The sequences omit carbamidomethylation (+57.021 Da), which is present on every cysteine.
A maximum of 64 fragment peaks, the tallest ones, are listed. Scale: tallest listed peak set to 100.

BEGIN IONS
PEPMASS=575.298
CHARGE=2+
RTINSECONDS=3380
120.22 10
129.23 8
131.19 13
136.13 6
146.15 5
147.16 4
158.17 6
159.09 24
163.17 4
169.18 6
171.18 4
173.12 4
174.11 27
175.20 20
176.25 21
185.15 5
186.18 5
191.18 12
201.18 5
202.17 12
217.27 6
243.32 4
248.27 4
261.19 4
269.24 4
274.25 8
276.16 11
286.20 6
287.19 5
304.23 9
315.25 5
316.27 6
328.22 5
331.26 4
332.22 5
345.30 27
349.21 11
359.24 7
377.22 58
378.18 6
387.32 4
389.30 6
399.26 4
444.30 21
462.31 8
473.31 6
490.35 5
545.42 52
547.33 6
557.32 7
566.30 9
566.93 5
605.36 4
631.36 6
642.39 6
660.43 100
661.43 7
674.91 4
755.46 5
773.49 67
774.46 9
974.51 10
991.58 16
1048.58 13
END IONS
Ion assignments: 175.20 -> y1, 274.25 -> y2, 345.30 -> y3, 444.30 -> y4, 545.42 -> y5, 660.43 -> y6, 773.49 -> y7, 387.32 -> y7++, 991.58 -> y8, 1048.58 -> y9, 159.09 -> b2, 377.22 -> b3, 490.35 -> b4, 605.36 -> b5, 158.17 -> y1-NH3, 328.22 -> y3-NH3, 642.39 -> y6-H2O, 755.46 -> y7-H2O, 974.51 -> y8-NH3, 359.24 -> b3-H2O, 131.19 -> a2, 349.21 -> a3, 462.31 -> a4, 566.30 -> precursor-H2O++, 378.18 -> b3 13C, 661.43 -> y6 13C, 774.46 -> y7 13C
Best match: TGW[+31.9898]LDTVAVR - fairly high
Modifications: dioxidation on W3; Monoisotopic mass: 1148.5826 Da; Explained intensity: 67%; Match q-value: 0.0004; Precursor neutral mass: 1148.581 Da; Order not fixed by the main ion series: none

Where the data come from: Species of origin: Salmonella phage SPN3US. The digesting enzyme was trypsin. MS used: Orbitrap Fusion Lumos. MS2 resolution: low (0.5 m/z tolerance).